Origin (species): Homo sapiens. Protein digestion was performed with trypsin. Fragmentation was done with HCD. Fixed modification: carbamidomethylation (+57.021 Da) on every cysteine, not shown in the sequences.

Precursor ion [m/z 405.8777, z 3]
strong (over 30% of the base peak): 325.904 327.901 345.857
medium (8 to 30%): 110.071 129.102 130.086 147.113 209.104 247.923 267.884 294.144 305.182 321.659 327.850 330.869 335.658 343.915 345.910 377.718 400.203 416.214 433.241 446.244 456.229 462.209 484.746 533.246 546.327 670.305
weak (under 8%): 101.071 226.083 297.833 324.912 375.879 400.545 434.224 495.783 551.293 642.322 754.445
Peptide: (-17.03)-QNVHAHLQGTK (confident, 99%)
Theoretical neutral mass: 1214.6156 Da; Precursor mass error: -3.6 ppm; Protein's organism: Homo sapiens; Order taken from the database: Q1-N2
Matched peaks:
* 101.071 = Q immonium
* 110.071 = H immonium
* 129.102 = y1-H2O
* 130.086 = y1-NH3
* 147.113 = y1
* 226.083 = b2
* 297.833 = y8(3+)
* 305.182 = y3
* 335.658 = b6(2+)
* 377.718 = y7(2+)
* 400.203 = prec-NH3(3+)
* 416.214 = y4-NH3
* 433.241 = y4
* 446.244 = y8(2+)
* 456.229 = b8(2+)
* 462.209 = b4
* 484.746 = b9(2+)
* 495.783 = y9(2+)
* 533.246 = b5
* 546.327 = y5
* 670.305 = b6